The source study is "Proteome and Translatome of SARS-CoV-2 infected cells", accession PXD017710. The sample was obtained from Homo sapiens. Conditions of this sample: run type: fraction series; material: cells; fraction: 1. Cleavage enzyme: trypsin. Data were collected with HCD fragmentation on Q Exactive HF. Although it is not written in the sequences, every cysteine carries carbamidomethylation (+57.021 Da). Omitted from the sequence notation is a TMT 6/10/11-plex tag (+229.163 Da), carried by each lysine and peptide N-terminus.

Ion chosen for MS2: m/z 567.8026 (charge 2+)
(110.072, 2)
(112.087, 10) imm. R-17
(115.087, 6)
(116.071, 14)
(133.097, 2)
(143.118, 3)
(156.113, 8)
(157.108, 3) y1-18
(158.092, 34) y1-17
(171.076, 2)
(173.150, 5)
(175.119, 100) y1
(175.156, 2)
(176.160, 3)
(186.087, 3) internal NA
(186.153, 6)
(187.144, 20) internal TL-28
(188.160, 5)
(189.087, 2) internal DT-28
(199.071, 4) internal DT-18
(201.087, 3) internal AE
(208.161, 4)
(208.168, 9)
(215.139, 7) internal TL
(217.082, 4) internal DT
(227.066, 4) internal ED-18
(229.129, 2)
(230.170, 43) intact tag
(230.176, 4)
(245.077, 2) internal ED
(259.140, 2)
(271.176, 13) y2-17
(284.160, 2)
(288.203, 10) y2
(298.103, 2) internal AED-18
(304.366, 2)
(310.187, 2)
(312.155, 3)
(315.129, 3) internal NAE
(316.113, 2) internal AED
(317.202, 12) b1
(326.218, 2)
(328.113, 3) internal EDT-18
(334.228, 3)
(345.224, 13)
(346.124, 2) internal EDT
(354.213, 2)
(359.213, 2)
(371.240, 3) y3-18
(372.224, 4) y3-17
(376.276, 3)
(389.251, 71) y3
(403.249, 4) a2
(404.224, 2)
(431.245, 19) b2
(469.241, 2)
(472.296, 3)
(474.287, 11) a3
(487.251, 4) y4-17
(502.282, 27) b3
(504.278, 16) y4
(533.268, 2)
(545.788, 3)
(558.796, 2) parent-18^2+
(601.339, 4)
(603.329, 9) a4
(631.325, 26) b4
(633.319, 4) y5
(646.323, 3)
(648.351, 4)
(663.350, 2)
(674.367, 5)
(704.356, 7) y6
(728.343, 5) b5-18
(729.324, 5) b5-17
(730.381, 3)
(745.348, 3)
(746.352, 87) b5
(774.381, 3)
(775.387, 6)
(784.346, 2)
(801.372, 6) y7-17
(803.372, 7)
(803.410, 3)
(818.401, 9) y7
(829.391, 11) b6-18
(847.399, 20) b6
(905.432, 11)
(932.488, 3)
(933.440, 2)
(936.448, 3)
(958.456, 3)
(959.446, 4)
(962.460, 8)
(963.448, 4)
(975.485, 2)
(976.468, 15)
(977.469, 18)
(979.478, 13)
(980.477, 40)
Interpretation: SNAEDTLR (secure)
PTMs: only the fixed ones | Calculated mass: 1133.5880 Da | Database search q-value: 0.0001 | Source protein: Plectin (PLEC, Q15149) | Stretches of unproven order: none